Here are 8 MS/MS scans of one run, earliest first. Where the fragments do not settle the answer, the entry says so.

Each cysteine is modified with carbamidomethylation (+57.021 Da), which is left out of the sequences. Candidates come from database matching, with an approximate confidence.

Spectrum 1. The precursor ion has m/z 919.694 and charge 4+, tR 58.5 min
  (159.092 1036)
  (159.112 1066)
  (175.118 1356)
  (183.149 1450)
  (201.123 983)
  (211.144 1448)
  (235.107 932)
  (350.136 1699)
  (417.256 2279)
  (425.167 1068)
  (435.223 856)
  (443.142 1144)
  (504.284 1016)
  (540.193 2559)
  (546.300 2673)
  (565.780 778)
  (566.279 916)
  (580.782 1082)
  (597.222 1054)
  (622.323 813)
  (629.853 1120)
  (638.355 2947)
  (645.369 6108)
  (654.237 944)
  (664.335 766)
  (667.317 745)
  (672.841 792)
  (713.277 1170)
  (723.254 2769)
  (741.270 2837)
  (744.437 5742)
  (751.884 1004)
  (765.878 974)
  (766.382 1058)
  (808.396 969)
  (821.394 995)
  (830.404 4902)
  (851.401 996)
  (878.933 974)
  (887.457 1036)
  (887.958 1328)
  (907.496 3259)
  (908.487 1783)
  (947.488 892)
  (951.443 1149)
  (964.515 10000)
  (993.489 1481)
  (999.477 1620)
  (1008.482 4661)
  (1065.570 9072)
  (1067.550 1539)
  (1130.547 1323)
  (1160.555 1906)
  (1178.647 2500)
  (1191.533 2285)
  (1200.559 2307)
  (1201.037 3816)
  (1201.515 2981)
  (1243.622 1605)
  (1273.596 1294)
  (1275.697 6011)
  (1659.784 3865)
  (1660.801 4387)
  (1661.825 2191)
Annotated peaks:
| m/z | ion |
|---|---|
| 964.515 | y7 |
| 1065.570 | y8 |
| 645.369 | y4 |
| 1275.697 | y10 |
| 744.437 | y5 |
| 830.404 | b14^2 |
| 1008.482 | y18^2 |
| 1660.801 | b14 iso1 |
| 1659.784 | b14 |
| 907.496 | y6 |
| 638.355 | y10^2 |
| 546.300 | y3 |
| 540.193 | internal PPDDD |
| 1178.647 | y9 |
| 1191.533 | b22-H2O^2 |
| 417.256 | y2 |
| 350.136 | b3 |
| 999.477 | y18-H2O^2 |
| 1243.622 | b11 |
| 993.489 | b9 |
| 183.149 | internal PL-CO |
| 211.144 | internal PL |
| 175.118 | y1 |
| 1130.547 | b10 |
| 951.443 | y17-NH3^2 |
| 443.142 | internal PDDD |
| 629.853 | y10-NH3^2 |
| 425.167 | internal PPDD |
| 766.382 | b13^2 iso1 |
| 159.092 | W immonium |
| 821.394 | b14-H2O^2 |
| 765.878 | b13^2 |
| 878.933 | b15^2 |
| 235.107 | b2 |
| 566.279 | b10^2 iso1 |
| 947.488 | y7-NH3 |
| 435.223 | internal LTGY |
| 622.323 | b11^2 |
| 672.841 | b12^2 |
| 565.780 | b10^2 |
| 664.335 | b12-NH3^2 |
Candidates: {"FSDITKDSVHLTWEPPDDDGGSPLTGYVVEK(gg)R isolated at M+1": "99%"}
Mods: a diglycine remnant of ubiquitin on K31 | Chemical formula: C162H244N42O56 | Bonds covered: 19 of 31 | Species: Mus musculus

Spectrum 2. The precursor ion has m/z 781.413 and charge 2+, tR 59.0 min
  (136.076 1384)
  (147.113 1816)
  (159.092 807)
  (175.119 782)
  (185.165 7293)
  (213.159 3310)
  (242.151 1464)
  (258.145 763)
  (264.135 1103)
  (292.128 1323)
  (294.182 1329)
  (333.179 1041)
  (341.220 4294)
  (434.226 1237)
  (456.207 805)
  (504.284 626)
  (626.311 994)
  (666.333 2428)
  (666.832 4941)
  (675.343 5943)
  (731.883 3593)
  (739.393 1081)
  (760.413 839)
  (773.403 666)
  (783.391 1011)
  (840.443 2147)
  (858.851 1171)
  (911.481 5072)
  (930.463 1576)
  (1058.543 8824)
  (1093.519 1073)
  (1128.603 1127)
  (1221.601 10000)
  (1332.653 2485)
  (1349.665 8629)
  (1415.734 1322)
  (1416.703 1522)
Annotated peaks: nothing assigned
Candidates: not identified

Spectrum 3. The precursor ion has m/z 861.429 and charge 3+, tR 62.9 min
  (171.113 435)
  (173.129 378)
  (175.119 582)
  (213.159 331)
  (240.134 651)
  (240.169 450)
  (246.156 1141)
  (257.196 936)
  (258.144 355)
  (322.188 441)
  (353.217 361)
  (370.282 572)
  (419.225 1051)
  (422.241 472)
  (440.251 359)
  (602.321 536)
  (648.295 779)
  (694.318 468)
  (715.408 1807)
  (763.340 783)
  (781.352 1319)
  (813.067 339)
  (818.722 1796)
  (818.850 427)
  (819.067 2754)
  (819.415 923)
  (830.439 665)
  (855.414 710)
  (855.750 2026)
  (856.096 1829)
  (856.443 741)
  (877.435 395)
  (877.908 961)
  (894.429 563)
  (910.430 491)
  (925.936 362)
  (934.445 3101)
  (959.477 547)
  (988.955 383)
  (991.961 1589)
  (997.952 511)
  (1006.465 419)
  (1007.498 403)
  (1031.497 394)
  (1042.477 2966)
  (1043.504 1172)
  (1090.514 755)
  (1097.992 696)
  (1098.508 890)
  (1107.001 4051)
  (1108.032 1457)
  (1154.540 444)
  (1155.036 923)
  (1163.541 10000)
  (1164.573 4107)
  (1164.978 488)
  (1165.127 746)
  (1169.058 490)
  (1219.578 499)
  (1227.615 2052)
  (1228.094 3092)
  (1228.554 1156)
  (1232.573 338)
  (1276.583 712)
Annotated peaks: nothing assigned
Candidates: unidentified

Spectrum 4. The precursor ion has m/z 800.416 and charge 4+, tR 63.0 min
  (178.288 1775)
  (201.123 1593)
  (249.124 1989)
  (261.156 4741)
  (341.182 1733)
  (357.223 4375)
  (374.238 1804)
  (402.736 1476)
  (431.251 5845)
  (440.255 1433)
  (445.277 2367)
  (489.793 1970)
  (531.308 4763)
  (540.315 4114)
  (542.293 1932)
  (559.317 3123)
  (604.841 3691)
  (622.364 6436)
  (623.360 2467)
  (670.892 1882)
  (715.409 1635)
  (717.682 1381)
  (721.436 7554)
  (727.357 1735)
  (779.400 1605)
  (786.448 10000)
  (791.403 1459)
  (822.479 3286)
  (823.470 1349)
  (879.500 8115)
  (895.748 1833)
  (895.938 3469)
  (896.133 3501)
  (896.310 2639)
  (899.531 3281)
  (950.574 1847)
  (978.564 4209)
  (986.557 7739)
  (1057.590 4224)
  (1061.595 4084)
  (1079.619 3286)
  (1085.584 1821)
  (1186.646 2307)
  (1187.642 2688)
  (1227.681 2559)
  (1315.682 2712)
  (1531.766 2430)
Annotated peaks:
| m/z | ion |
|---|---|
| 786.448 | y7 |
| 986.557 | y9 |
| 721.436 | b7 |
| 622.364 | b6 |
| 261.156 | y2 |
| 357.223 | b3 |
| 1057.590 | y10 |
| 899.531 | y8 |
| 559.317 | y5 |
| 1315.682 | y12 |
| 1187.642 | y11 iso1 |
| 1531.766 | y14 |
| 445.277 | y4 |
| 1186.646 | y11 |
| 249.124 | internal TF |
| 542.293 | y5-NH3 |
| 374.238 | y3 |
| 201.123 | internal TV |
Candidates: {"RTVPPAVPGVTFLSGGQ(deam)SEEEASINLNAINK isolated at M+2": "55%", "RTVPPAVPGVTFLSGGQSEEEASINLNAINK isolated at M+3": "35%"}
A deamidated peptide is hard to tell from a heavier isotope of the unmodified one.

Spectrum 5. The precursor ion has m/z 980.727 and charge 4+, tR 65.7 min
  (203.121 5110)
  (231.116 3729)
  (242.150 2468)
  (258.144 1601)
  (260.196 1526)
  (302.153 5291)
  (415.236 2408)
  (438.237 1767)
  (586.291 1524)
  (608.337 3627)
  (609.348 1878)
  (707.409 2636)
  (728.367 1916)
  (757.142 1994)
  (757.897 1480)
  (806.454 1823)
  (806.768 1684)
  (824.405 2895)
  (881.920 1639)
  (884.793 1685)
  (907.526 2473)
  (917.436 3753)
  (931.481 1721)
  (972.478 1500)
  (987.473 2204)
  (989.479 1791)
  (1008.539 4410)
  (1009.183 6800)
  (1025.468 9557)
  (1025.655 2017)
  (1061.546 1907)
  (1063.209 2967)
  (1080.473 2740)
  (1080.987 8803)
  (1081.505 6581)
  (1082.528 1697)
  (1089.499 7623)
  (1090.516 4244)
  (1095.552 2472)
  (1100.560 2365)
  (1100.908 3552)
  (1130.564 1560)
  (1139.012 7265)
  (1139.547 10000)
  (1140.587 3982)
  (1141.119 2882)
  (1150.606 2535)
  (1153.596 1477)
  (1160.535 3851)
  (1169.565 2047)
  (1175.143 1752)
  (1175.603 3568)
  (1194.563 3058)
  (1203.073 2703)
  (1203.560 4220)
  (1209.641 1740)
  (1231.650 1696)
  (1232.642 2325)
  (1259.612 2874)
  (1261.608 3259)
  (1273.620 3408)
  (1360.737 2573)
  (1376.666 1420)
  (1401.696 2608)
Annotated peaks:
| m/z | ion |
|---|---|
| 1025.468 | y18^2 |
| 1080.987 | y19-NH3^2 |
| 1089.499 | y19^2 |
| 302.153 | b3 |
| 203.121 | a2 |
| 1160.535 | b10 |
| 917.436 | y16^2 |
| 231.116 | b2 |
| 1273.620 | b11 |
| 1261.608 | y10 |
| 1194.563 | y21-NH3^2 |
| 824.405 | y14^2 |
| 1259.612 | y22^2 |
| 1203.073 | y21^2 |
| 1401.696 | b12 |
| 242.150 | internal LQ |
| 415.236 | b4 |
| 1061.546 | y8 |
| 931.481 | b8 |
| 1082.528 | y28^3 |
| 881.920 | y15^2 |
| 258.144 | internal EK |
| 260.196 | y2 |
| 757.897 | b13^2 |
| 1376.666 | y11 |
Candidates: {"MVALMQEKNDLQLQVQSEADSLADAEERCDQLIK isolated at M+1": "98%"}
Mods: only the fixed ones | Chemical formula: C162H272N46O60S3 | Bonds covered: 18 of 33 | Species: Mus musculus

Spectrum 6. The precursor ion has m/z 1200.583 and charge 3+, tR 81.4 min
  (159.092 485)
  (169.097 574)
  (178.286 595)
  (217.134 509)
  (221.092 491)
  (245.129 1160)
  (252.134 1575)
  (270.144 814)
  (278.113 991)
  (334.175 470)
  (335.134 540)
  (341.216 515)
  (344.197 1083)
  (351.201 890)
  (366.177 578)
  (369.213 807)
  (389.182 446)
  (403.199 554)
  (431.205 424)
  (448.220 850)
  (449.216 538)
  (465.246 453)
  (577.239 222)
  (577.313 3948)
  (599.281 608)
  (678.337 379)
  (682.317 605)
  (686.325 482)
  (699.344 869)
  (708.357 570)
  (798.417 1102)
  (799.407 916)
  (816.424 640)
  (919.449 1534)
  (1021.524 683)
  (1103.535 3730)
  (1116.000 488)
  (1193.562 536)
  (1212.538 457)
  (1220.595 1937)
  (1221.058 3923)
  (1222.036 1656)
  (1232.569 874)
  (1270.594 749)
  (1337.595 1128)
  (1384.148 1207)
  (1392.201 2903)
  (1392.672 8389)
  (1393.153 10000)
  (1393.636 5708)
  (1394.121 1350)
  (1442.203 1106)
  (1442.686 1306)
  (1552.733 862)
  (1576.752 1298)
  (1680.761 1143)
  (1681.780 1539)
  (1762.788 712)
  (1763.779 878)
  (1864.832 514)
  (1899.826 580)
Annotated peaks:
| m/z | ion |
|---|---|
| 1392.672 | y24^2 |
| 577.313 | y4 |
| 1221.058 | y21^2 |
| 1103.535 | y9 |
| 252.134 | internal PAT-H2O |
| 919.449 | y7 |
| 1576.752 | y28^2 |
| 1384.148 | y24-NH3^2 |
| 245.129 | internal PF |
| 1442.203 | y25^2 |
| 798.417 | b8-H2O |
| 344.197 | internal VPF |
| 278.113 | internal YN |
| 799.407 | b8-NH3 |
| 1763.779 | y15 |
| 1232.569 | y10 |
| 699.344 | b7-H2O |
| 448.220 | b4 |
| 270.144 | internal PAT |
| 369.213 | internal PATV |
| 1270.594 | y22^2 |
| 816.424 | b8 |
| 599.281 | b6-NH3 |
| 169.097 | internal PA |
| 708.357 | y5 |
| 335.134 | internal GYN |
| 217.134 | internal PF-CO |
| 221.092 | internal GY |
| 1116.000 | y19^2 |
| 159.092 | W immonium |
| 334.175 | b3 |
| 1212.538 | y21-NH3^2 |
| 431.205 | internal PWF |
| 678.337 | internal PISGWH |
Candidates: {"IGYNPATVPFVPISGWHGDN(deam)MLEPSPNMPWFK": "75%"}

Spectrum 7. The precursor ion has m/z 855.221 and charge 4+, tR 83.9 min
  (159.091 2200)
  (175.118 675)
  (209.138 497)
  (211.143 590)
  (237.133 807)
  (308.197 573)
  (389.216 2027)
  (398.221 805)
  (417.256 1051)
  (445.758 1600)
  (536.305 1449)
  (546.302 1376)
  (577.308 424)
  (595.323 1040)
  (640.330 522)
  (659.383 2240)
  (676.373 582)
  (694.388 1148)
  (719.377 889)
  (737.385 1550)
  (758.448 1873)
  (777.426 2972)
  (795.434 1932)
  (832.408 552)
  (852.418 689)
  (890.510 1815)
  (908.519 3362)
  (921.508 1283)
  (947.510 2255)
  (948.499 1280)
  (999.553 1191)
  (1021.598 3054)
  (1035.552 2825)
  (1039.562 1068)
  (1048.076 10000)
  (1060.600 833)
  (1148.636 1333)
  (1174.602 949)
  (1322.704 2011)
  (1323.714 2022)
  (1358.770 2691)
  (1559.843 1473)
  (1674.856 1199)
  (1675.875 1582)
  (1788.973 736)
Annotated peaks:
| m/z | ion |
|---|---|
| 1048.076 | y18^2 |
| 908.519 | b9 |
| 1021.598 | b10 |
| 777.426 | b8-H2O |
| 1035.552 | y7 |
| 1358.770 | y10 |
| 659.383 | y4 |
| 159.091 | W immonium |
| 389.216 | b8-H2O^2 |
| 1323.714 | b12 iso1 |
| 1322.704 | b12 |
| 795.434 | b8 |
| 758.448 | y5 |
| 890.510 | b9-H2O |
| 445.758 | b9-H2O^2 |
| 737.385 | y19^3 |
| 1559.843 | y13 |
| 536.305 | internal PPLID |
| 546.302 | y3 |
| 1148.636 | y8 |
| 921.508 | y6 |
| 1674.856 | y14 |
| 999.553 | y17^2 |
| 694.388 | b7 |
| 1039.562 | y18-NH3^2 |
| 417.256 | y2 |
| 595.323 | b6 |
| 237.133 | b2 |
| 398.221 | b8^2 |
| 175.118 | y1 |
| 211.143 | internal PL |
| 676.373 | b7-H2O |
| 308.197 | internal PPL |
| 209.138 | a2 |
| 577.308 | b6-H2O |
Candidates: {"HVSLGTVTLLWDPPLIDGGSPIINYVIEK(gg)R isolated at M+1": "99%"}
Mods: a diglycine remnant of ubiquitin on K29 | Chemical formula: C157H250N40O45 | Bonds covered: 20 of 29 | Species: Mus musculus

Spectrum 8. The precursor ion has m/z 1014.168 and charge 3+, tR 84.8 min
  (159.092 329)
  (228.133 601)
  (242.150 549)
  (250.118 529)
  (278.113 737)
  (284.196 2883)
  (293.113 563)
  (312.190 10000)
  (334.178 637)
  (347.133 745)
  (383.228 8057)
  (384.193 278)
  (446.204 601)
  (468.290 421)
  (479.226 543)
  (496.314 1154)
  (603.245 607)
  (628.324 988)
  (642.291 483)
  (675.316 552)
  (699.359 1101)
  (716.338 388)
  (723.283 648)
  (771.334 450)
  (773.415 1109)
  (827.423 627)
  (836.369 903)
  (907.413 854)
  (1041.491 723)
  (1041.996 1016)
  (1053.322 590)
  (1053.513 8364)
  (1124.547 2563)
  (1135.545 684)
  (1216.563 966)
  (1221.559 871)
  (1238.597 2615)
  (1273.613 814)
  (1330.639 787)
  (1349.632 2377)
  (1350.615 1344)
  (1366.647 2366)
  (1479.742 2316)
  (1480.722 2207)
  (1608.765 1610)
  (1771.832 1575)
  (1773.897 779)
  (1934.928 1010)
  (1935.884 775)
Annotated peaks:
| m/z | ion |
|---|---|
| 312.190 | b3 |
| 1053.513 | y9 |
| 383.228 | b4 |
| 284.196 | a3 |
| 1238.597 | y11 |
| 1124.547 | y10 |
| 1349.632 | y12-NH3 |
| 1366.647 | y12 |
| 1479.742 | y13 |
| 1608.765 | y14 |
| 1771.832 | y15 |
| 496.314 | b5 |
| 773.415 | b7 |
| 699.359 | y6 |
| 1041.996 | y17^2 iso1 |
| 1934.928 | y16 |
| 628.324 | y5 |
| 1221.559 | y11-NH3 |
| 278.113 | internal NY |
| 1041.491 | y17^2 |
| 723.283 | internal PEQACH |
| 334.178 | internal SVF |
| 827.423 | y7 |
| 603.245 | internal FYYE |
| 228.133 | internal LN |
| 293.113 | internal YE |
| 675.316 | y12-NH3^2 |
| 242.150 | internal IQ |
| 250.118 | internal NY-CO |
| 468.290 | y4 |
Candidates: {"(fo)-LGLALNYSVFYYEIQNAPEQACHLAK": "90%"}
Mods: formylation on the N-terminus | Chemical formula: C139H206N34O41S | Bonds covered: 17 of 25 | Species: Mus musculus

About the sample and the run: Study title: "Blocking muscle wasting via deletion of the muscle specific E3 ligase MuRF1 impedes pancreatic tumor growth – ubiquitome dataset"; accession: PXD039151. The sample was obtained from Mus musculus. The study asks whether the muscle-specific E3 ubiquitin ligase MuRF1 is required for muscle wasting caused by pancreatic cancer. Wild-type and MuRF1 knockout mice received orthotopic KPC pancreatic tumor cells or saline (sham), and tibialis anterior muscles were collected over tumor progression. This dataset covers the ubiquitinome, measured on pooled muscle samples per group. Conditions of this sample: material: tibialis anterior muscle (pooled); extract: diGly (K-ε-GG) ubiquitin remnant peptide enrichment. For digestion, trypsin was used. How were the spectra acquired? On Orbitrap Fusion Lumos, using HCD.